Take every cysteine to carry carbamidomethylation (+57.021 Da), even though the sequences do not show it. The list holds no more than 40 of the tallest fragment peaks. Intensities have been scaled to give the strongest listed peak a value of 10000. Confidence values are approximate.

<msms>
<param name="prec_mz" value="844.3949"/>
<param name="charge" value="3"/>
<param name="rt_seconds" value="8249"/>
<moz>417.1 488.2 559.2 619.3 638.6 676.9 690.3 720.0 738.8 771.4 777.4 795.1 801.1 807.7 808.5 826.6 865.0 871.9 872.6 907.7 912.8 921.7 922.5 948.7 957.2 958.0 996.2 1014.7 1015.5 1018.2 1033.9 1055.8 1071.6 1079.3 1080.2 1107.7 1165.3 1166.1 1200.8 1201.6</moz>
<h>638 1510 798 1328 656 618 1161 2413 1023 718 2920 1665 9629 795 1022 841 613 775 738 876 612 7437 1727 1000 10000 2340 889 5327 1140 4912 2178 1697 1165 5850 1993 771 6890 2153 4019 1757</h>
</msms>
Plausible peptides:
1. ISGQEVNEAACDIARQVADEGDAL, probable
Monoisotopic mass: 2530.1606 Da | Cleavages seen: 9 of 23 | Species: Homo sapiens | Neutral mass: 2530.163 Da | Specificity: one end was not made by the enzyme | Order not shown by the fragments: I1-R15
Fragment assignments: 619.3 y6 | 690.3 y7 | 771.4 y8-H2O | 807.7 b15 2+ | 871.9 b16 2+ | 921.7 b17 2+ | 957.2 b18 2+ | 1014.7 b19 2+ | 1079.3 b20 2+ | 1107.7 b21 2+ | 1165.3 b22 2+ | 1200.8 b23 2+

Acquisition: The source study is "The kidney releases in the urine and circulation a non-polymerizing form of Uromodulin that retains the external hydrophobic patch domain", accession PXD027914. Organism(s): Homo sapiens. Sample conditions: method: Orbitrap Fusion Lumos, chymotrypsin digest, CID. Digestion was done with chymotrypsin. The experiment used CID for fragmentation. The fragment scans are low resolution (about ±0.5 m/z).